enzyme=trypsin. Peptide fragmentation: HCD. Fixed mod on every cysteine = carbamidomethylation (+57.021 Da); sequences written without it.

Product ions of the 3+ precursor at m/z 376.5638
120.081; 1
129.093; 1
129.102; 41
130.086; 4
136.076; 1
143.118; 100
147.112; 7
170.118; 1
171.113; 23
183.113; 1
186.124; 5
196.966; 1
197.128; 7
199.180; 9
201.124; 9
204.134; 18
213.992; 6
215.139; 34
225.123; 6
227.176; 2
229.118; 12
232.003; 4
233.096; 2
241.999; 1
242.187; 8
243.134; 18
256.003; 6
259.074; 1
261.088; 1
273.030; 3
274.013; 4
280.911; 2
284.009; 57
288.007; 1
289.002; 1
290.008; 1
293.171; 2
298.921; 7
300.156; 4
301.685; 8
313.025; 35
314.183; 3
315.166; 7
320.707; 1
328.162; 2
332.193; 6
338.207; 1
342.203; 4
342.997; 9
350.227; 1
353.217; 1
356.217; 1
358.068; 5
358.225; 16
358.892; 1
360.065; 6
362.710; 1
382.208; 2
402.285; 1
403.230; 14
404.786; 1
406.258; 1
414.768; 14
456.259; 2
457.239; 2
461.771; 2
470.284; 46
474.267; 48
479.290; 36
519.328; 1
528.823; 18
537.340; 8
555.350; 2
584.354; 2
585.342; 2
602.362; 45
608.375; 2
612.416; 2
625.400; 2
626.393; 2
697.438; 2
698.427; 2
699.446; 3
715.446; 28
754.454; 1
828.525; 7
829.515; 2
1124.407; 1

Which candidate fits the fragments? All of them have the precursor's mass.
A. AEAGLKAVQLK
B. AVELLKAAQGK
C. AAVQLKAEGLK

The peptide is AVELLKAAQGK (B). Compare the matched b and y ions: 2 for A, 15 for B and 2 for C.

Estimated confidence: high, 99%
Ions assigned: y1-H2O (129.102), y1-NH3 (130.086), a2 (143.118), y1 (147.112), b2 (171.113), y2-H2O (186.124), internal LL-CO (199.180), internal VE-CO (201.124), y2 (204.134), internal EL-CO (215.139), internal EL-H2O (225.123), internal LL (227.176), internal VE (229.118), internal LK (242.187), internal EL (243.134), y6-NH3^2 (293.171), b3 (300.156), y6^2 (301.685), y3-H2O (314.183), y3-NH3 (315.166), internal AAQG (328.162), y3 (332.193), internal ELL-H2O (338.207), internal VEL (342.203), internal ELL (356.217), y7^2 (358.225), y4 (403.230), y8-NH3^2 (406.258), y8^2 (414.768), y5-NH3 (457.239), y9-H2O^2 (470.284), y5 (474.267), y9^2 (479.290), y10^2 (528.823), y6 (602.362), y7 (715.446), y8 (828.525)